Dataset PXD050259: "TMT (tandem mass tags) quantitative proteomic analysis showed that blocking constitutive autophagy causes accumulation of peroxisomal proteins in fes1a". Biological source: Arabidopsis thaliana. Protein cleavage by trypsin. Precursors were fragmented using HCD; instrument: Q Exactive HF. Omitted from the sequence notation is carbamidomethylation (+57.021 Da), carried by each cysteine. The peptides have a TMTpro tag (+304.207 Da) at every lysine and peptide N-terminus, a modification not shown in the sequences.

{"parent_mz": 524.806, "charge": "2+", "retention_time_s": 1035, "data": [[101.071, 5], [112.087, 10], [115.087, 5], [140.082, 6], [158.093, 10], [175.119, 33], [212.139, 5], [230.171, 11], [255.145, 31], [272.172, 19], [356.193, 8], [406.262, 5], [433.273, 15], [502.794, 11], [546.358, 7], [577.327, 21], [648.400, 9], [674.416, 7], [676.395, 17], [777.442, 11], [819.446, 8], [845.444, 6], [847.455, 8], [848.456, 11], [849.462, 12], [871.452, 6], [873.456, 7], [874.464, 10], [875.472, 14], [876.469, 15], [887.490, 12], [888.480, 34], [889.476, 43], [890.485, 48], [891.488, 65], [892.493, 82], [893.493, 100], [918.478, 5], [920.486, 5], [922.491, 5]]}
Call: TNGVTPR
Confidence: secure, 99%
Matched intensity: 23%
Cleavages seen: 5 of 6
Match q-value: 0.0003
Measured neutral mass: 1047.597 Da
Residues the ladder does not order: N2-G3
Peak identities:
175.119: y(1)
272.172: y(2)
406.262: b(1)
577.327: b(3)
676.395: b(4)
777.442: b(5)
158.093: y(1)-NH3
255.145: y(2)-NH3
356.193: y(3)-NH3
648.400: a(4)
112.087: Imm-R-NH3